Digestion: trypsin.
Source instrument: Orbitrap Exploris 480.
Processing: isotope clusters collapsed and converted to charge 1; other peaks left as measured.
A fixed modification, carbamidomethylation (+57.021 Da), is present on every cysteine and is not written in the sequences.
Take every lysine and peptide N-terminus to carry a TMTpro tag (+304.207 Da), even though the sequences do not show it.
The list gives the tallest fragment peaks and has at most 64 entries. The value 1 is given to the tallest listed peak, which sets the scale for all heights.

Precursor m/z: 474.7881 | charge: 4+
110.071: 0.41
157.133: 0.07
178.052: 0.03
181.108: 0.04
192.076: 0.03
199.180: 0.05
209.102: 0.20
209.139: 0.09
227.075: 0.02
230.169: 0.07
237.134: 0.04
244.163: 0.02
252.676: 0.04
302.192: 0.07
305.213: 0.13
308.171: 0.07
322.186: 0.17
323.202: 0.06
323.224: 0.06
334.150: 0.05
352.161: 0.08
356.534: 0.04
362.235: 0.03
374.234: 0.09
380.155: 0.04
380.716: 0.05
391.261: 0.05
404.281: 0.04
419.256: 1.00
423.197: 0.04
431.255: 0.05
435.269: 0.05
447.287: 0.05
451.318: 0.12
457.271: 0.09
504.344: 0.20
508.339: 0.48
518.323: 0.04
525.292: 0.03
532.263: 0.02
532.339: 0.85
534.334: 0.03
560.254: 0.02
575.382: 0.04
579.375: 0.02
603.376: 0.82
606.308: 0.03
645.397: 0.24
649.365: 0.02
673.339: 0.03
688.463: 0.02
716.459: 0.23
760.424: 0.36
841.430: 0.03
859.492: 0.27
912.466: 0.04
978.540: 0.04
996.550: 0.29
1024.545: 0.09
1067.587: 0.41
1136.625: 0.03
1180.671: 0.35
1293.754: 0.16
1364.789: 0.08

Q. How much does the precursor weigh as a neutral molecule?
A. With 1.00728 as the proton mass, (m/z − 1.00728) × 4 = 1895.123 Da.

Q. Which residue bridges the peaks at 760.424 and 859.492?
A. The difference is 99.068, which corresponds to valine (V), residue mass 99.068.

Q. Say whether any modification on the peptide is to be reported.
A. Nope.

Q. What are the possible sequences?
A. NIAIIAHVDHGK
Confidence: 0.99

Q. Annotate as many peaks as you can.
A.
* 110.071 = H immonium
* 181.108 = int. AH-CO
* 209.102 = int. AH
* 209.139 = int. HV-CO
* 237.134 = int. HV
* 305.213 = intact tag
* 308.171 = int. AHV
* 322.186 = int. IAH
* 323.202 = y3²⁺
* 352.161 = int. HVD
* 356.534 = y7³⁺
* 380.716 = y4²⁺
* 391.261 = a1
* 419.256 = b1
* 423.197 = int. AHVD
* 435.269 = int. IIAH
* 451.318 = y1
* 504.344 = a2
* 508.339 = y2
* 525.292 = y7-H2O²⁺
* 532.339 = b2
* 575.382 = a3
* 603.376 = b3
* 645.397 = y3
* 688.463 = a4
* 716.459 = b4
* 760.424 = y4
* 859.492 = y5
* 978.540 = y6-H2O
* 996.550 = y6
* 1067.587 = y7
* 1180.671 = y8
* 1293.754 = y9
* 1364.789 = y10

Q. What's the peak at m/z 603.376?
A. For m/z 603.376, the assignment is b3: the first 3 residues (NIA), charge 1+.

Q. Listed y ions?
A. y1, y2, y3, y4, y5, y6, y7, y8, y9 and y10.

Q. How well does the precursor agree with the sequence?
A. Theory gives m/z 474.7882; the error is then -0.3 ppm.